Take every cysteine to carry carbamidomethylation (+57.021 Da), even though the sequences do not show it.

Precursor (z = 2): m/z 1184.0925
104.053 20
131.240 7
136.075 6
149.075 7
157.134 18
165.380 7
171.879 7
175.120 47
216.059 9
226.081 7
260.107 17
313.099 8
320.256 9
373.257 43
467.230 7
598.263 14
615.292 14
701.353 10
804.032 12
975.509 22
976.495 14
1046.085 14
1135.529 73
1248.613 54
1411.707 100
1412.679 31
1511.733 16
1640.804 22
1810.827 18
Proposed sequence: ALMQNGIEVYICSASLEDVVR [fairly high, 90%]
Error: +4.0 ppm | Matched intensity: 68% | Backbone bonds with an ion: 7 of 20 | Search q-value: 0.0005 | Precursor neutral mass: 2366.170 Da | Stretches of unproven order: A1-G6, I7-V9, S13-D18
Peaks accounted for: {"104.053": "immonium M", "136.075": "immonium Y", "157.134": "a2", "175.120": "y1", "260.107": "int. MQ", "373.257": "y3", "598.263": "b6-NH3", "615.292": "b6", "975.509": "y9", "1135.529": "y10", "1248.613": "y11", "1411.707": "y12"}

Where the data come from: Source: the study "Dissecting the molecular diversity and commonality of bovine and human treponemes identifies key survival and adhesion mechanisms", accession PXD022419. Sample details: material: cell pellet. The protease here was trypsin. The mass spectrometer was Q Exactive.